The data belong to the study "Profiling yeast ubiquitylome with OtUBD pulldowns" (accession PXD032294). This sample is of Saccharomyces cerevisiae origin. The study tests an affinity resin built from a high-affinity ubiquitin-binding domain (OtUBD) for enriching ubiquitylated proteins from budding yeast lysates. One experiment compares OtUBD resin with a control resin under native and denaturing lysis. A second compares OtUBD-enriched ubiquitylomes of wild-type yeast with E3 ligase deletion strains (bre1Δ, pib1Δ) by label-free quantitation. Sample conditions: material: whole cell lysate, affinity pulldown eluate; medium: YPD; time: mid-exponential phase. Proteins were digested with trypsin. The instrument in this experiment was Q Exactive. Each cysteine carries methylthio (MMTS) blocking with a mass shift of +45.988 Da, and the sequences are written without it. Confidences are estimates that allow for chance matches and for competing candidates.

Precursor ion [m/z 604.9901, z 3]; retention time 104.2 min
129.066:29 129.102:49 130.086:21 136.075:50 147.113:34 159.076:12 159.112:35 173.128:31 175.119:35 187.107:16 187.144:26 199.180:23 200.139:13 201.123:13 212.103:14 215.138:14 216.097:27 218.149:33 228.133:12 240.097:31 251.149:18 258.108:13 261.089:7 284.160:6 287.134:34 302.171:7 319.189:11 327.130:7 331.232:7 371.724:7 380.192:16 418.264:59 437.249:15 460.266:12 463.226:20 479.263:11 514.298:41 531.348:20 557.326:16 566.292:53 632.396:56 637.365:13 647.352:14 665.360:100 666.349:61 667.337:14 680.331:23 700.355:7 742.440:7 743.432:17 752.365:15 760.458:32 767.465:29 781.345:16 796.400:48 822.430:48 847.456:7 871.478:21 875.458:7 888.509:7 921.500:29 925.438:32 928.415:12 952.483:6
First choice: SVLHEVMEQQTISIAK (prob. 99%)
Elemental formula: C78H133N21O26S
Matched intensity: 59%
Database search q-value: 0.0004
Organism: Saccharomyces cerevisiae
Stretches of unproven order: S1-V2, L3-H4
Peak identities:
147.113,y1
218.149,y2
331.232,y3
418.264,y4
531.348,y5
632.396,y6
760.458,y7
888.509,y8
187.107,b2
437.249,b4
566.292,b5
665.360,b6
796.400,b7
925.438,b8
463.226,b8^2
129.102,y1-18
130.086,y1-17
200.139,y2-18
201.123,y2-17
742.440,y7-18
743.432,y7-17
371.724,y7-18^2
871.478,y8-17
647.352,b6-18
159.112,a2
637.365,a6
187.144,TI-28 internal
215.138,TI internal
240.097,EQ-18 internal
251.149,LH internal
258.108,EQ internal
261.089,ME internal
284.160,TIS-18 internal
302.171,TIS internal
380.192,LHE internal
479.263,VLHE internal